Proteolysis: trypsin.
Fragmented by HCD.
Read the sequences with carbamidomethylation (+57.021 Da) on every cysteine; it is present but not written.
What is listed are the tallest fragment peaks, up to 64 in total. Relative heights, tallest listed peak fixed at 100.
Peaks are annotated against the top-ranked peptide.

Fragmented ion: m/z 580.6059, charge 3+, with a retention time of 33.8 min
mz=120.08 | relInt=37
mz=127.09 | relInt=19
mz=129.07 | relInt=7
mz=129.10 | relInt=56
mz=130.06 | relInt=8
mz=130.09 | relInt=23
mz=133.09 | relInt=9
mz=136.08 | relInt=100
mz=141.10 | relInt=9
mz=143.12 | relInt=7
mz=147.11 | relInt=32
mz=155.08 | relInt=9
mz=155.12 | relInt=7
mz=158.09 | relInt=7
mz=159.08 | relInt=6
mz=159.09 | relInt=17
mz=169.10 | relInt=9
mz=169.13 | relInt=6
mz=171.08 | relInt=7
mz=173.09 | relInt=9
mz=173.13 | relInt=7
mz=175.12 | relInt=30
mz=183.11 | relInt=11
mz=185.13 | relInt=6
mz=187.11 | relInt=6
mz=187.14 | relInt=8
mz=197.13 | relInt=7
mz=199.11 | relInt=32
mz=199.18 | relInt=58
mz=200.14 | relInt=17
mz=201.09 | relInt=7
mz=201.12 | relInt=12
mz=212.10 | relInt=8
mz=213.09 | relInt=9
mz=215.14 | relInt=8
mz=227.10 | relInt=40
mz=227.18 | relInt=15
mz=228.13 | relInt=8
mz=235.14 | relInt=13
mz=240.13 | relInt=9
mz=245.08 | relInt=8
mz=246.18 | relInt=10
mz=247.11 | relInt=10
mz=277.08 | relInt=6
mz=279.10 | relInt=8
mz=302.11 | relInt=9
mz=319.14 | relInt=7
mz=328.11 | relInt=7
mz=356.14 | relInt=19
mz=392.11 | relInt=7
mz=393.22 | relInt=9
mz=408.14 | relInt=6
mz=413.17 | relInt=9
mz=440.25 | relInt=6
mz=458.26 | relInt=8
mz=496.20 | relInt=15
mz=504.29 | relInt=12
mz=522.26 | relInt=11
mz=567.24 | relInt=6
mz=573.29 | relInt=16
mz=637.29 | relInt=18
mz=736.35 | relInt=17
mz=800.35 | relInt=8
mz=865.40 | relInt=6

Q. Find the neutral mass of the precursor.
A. With 1.00728 as the proton mass, (m/z − 1.00728) × 3 = 1738.796 Da.

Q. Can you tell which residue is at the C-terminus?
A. K, that is, lysine.

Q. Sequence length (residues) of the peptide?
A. Length: 15 residues.

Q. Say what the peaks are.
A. 147.11 [y1] | 246.18 [y2] | 393.22 [y3] | 522.26 [y4] | 637.29 [y5] | 319.14 [y5++] | 800.35 [y6] | 227.18 [b2] | 129.10 [y1-H2O] | 130.09 [y1-NH3] | 458.26 [y4-CH4SO] | 573.29 [y5-CH4SO] | 736.35 [y6-CH4SO] | 865.40 [y7-CH4SO] | 199.18 [a2] | 356.14 [int. PEE] | 392.11 [int. DEM(+15.99)] | 408.14 [int. EYD] | 413.17 [int. PEEG] | 136.08 [imm. Y]

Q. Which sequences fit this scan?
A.
1) LLPEEGTAEYDEM(+15.99)VK, probability 99%

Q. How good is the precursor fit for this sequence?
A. The m/z calculates to 580.6063, so the error is -0.7 ppm.

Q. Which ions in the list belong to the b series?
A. b2.

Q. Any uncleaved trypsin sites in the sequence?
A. It has none.

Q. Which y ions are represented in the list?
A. y1, y2, y3, y4, y5 and y6.